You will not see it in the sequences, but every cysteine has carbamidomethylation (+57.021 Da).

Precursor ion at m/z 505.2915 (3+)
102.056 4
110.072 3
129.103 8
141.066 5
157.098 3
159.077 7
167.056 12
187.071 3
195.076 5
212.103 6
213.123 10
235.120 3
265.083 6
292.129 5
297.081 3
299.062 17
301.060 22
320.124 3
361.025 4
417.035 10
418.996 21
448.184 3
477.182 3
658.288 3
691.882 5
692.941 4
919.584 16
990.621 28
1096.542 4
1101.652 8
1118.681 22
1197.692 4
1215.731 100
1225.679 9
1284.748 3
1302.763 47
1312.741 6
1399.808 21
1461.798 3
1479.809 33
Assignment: NPSPQAPARRLLPP (prob. 99%)
PTMs: none | Calculated monoisotopic mass: 1512.8525 Da | Precursor mass error: +0.1 ppm | Share of listed intensity explained: 55% | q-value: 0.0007 | Residues the ladder does not order: P7-L12
Peak labels: y11+ = 1215.73; y12+ = 1302.76; y9+ = 990.62; y10+ = 1118.68; y13+ = 1399.81; y8+ = 919.58; y2+ = 213.12; y10-NH3+ = 1101.65; b2+ = 212.10; b2-NH3+ = 195.08; y12-H2O+ = 1284.75

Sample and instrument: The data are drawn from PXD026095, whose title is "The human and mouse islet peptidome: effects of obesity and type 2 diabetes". Species in the dataset: Homo sapiens and Mus musculus. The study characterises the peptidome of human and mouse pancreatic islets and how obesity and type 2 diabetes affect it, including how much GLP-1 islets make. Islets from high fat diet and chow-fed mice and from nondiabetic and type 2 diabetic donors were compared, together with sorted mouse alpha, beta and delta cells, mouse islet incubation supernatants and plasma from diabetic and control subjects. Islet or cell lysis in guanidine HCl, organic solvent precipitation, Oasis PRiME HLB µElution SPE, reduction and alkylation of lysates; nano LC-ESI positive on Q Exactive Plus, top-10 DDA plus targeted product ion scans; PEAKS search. Keep in mind that nobody digested this sample with a protease before measuring it.